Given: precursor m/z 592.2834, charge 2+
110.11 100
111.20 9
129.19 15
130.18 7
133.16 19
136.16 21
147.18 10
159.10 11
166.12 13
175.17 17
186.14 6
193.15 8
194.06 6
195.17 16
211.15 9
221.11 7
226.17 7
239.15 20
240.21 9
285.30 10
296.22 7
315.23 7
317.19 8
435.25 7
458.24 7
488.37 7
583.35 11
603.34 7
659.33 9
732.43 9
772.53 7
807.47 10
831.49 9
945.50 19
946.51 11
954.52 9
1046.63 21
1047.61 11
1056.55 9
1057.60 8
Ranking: {"HTNVEQWNR": 0.99}
Formula: C50H74N18O16; Calculated mass: 1182.5530 Da; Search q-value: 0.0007; Protein match: Apoptosis inhibitor 5 (LOC551686, A0A7M7RA62); Neutral mass: 1182.552 Da; Stretches of unproven order: Q6-N8
Assignments:
imm. W	159.10
y1	175.17
a2	211.15
b2-18	221.11
b2	239.15
b4-17	435.25
y3-17	458.24
p-18^2	583.35
y4	603.34
y5	732.43
y6	831.49
y7	945.50
y7 iso1	946.51
y8	1046.63
y8 iso1	1047.61

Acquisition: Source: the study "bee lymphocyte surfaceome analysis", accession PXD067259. The sample originates from Apis mellifera. Enzyme: trypsin. The mass spectrometer used was Orbitrap Exploris 240, with HCD as the fragmentation method. Fragment masses are of low resolution, good to about 0.5 m/z.